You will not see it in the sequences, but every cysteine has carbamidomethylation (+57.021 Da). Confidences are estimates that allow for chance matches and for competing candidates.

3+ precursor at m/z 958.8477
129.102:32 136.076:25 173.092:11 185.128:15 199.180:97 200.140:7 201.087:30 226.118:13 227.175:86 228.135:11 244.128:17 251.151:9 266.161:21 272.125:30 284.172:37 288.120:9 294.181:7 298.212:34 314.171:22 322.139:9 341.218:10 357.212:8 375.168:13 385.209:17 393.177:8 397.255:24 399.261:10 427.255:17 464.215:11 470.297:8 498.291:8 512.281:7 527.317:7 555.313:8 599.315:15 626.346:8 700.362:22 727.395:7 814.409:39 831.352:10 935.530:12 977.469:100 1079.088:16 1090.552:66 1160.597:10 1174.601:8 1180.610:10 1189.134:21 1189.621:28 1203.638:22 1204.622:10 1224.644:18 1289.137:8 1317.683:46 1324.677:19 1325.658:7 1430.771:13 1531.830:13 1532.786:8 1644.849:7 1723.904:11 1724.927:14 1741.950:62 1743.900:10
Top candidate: LLAEAGYTADKPLTINLLYNTSDLHK (99%)
Monoisotopic mass: 2873.5175 Da | Explained intensity: 85% | Cleavages seen: 19 of 25 | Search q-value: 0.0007 | Protein: Periplasmic oligopeptide-binding protein OppA (oppA, P23843) | Measured neutral mass: 2873.521 Da
Fragment matches:
129.10: y(1)-H2O
136.08: Y immonium
173.09: int TA
185.13: int LA
199.18: a(2)
200.14: int IN-CO
201.09: int AE
227.18: b(2)
228.14: int IN
244.13: int DK
251.15: int LH
266.16: y(2)-H2O
272.13: int AEA
284.17: y(2)
288.12: int TAD
298.21: b(3)
314.17: int LAE
322.14: int GYT
341.22: int INL
385.21: int LAEA
393.18: int AGYT
397.26: y(3)
399.26: a(4)
427.26: b(4)
470.30: a(5)
498.29: b(5)
512.28: y(4)
527.32: a(6)
555.31: b(6)
599.32: y(5)
700.36: y(6)
814.41: y(7)
935.53: y(16)++
977.47: y(8)
1079.09: y(19)++
1090.55: y(9)
1180.61: y(21)-NH3++
1189.13: y(21)++
1203.64: y(10)
1224.64: y(22)++
1317.68: y(11)
1324.68: y(24)++
1430.77: y(12)
1724.93: y(15)-NH3
1741.95: y(15)

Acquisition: Organism(s): Escherichia coli. Sample details: strain: JW0336 (Keio collection, lacI deletion); material: affinity-purified Pdu microcompartments; treatment: L-arabinose induction; dose: 0.4% L-arabinose; time: 1 h induction; medium: M9 minimal medium with 0.2% glucose; extract: SDS-PAGE gel band tryptic digest; method: nanoLC C18, solariX XR FT-ICR, HCD MS/MS. Digestion protease: trypsin. Precursor fragmentation: HCD.